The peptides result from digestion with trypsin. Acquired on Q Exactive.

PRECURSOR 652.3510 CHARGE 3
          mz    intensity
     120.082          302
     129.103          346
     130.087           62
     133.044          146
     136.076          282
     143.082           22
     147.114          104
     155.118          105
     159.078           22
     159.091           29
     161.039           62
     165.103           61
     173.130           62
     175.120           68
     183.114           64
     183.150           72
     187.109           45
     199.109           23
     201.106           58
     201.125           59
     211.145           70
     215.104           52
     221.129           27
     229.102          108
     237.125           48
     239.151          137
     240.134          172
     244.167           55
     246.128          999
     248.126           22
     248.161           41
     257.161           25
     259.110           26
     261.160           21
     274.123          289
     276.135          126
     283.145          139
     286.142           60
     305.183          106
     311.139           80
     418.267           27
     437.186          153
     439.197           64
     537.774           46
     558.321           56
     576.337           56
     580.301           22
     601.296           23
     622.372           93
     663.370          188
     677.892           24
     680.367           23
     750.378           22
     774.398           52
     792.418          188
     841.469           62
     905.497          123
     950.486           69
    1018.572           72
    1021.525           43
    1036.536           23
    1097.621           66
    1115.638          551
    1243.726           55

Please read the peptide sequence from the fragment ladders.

Since the precursor at m/z 652.3510 has charge 3+, its neutral mass is 1954.031 Da.

y ladder from the C-terminus, baseline water + proton = 19.018:
y1 147.114: +128.096 = K
y2 248.161: +101.047 = T
y3 305.183: +57.022 = G
y4 418.267: +113.084 = L/I
y6 576.337: +158.070 = a gap that could be A + S, or G + T
y7 663.370: +87.033 = S
y8 792.418: +129.048 = E
y9 905.497: +113.079 = L/I
y10 1018.572: +113.075 = L/I
y11 1115.638: +97.066 = P
y12 1243.726: +128.088 = K
Delta mass, final y ion to intact peptide (MH+): 711.31 = a gap, left open

The b ladder begins at 1.007 (a proton) and is read from the N-terminus:
b2 274.123: +273.116 = a gap that could be C(+57.02) + L/I, or S + W
b3 437.186: +163.063 = Y

Given the precursor mass, the b ion at 437.186 and the y ion at 1243.726 break bonds that are 275.13 apart: a gap that could be F + Q, or K + M(+15.99)

Together the steps give <gap 273.116>Y<gap 275.13>KPLLES<gap 158.070>LGTK, with each open stretch written as its mass. Read L as L or I.

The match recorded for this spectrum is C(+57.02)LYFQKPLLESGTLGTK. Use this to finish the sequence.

C(+57.02)L accounts for the 273.116 gap (calc. 273.115).
FQ accounts for the 275.13 gap (calc. 275.127).
GT accounts for the 158.070 gap (calc. 158.069).
Total: 1954.023 Da calculated, 1954.031 Da from the precursor.

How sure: 99%
Fragment matches: 120.082 (imm F); 129.103 (y1-H2O+); 130.087 (y1-NH3+); 133.044 (a1+); 136.076 (imm Y); 147.114 (y1+); 159.078 (internal GT); 183.150 (internal PL-CO); 201.125 (y4-NH3++); 211.145 (internal PL); 246.128 (a2+); 248.161 (y2+); 257.161 (internal QK); 274.123 (b2+); 276.135 (internal FQ); 283.145 (internal YF-CO); 305.183 (y3+); 311.139 (internal YF); 418.267 (y4+); 437.186 (b3+); 439.197 (internal YFQ); 558.321 (y11++); 576.337 (y6+); 622.372 (y12++); 663.370 (y7+); 677.892 (y13-NH3++); 774.398 (y8-H2O+); 792.418 (y8+); 841.469 (y15++); 905.497 (y9+); 1018.572 (y10+); 1097.621 (y11-H2O+); 1115.638 (y11+); 1243.726 (y12+)